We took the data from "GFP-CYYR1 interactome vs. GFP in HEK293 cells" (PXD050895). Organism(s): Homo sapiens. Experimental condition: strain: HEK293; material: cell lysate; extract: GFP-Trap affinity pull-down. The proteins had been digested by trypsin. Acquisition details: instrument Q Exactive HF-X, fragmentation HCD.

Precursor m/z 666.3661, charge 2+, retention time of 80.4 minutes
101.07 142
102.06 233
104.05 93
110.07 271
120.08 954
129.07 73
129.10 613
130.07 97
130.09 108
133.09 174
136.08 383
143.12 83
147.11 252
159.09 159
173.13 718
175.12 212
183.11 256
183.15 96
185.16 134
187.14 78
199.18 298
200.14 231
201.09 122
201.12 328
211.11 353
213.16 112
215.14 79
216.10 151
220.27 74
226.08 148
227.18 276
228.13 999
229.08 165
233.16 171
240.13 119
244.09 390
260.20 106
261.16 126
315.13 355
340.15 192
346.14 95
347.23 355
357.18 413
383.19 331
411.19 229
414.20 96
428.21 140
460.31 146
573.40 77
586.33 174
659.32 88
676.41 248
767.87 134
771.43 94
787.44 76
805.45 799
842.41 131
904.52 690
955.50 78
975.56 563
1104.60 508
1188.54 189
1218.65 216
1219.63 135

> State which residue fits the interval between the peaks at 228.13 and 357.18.
They sit 129.05 apart, and that matches glutamate (E) (residue mass 129.04).

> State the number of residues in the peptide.
It has 12 residues.

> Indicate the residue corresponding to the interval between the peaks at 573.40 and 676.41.
Observed 103.01, residue mass 103.01, matched to cysteine (C).

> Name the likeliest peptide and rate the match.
{"INEAVECLLSLK": "99%"}

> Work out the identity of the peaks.
102.06: E immonium; 129.10: y1-18; 130.09: y1-17; 147.11: y1; 173.13: LS-28 internal; 183.11: LS-18 internal; 199.18: LL-28 internal; 200.14: a2; 201.09: EA internal; 201.12: LS internal; 211.11: b2-17; 216.10: NE-28 internal; 226.08: NE-18 internal; 227.18: LL internal; 228.13: b2; 244.09: NE internal; 260.20: y2; 315.13: NEA internal; 340.15: b3-17; 346.14: ECL internal; 347.23: y3; 357.18: b3; 411.19: b4-17; 414.20: NEAV internal; 428.21: b4; 460.31: y4; 573.40: y5; 676.41: y6; 787.44: y7-18; 805.45: y7; 904.52: y8; 975.56: y9; 1104.60: y10; 1218.65: y11

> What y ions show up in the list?
y1, y2, y3, y4, y5, y6, y7, y8, y9, y10 and y11.

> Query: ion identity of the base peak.
The ion at m/z 228.13 is b2, corresponding to the first 2 residues (IN), charge 1+.

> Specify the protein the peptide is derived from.
Bifunctional glutamate/proline--tRNA ligase (EPRS1, P07814), residues 850 to 861.

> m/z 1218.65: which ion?
Peak m/z 1218.65 -> y11: the last 11 residues (NEAVECLLSLK), charge 1+.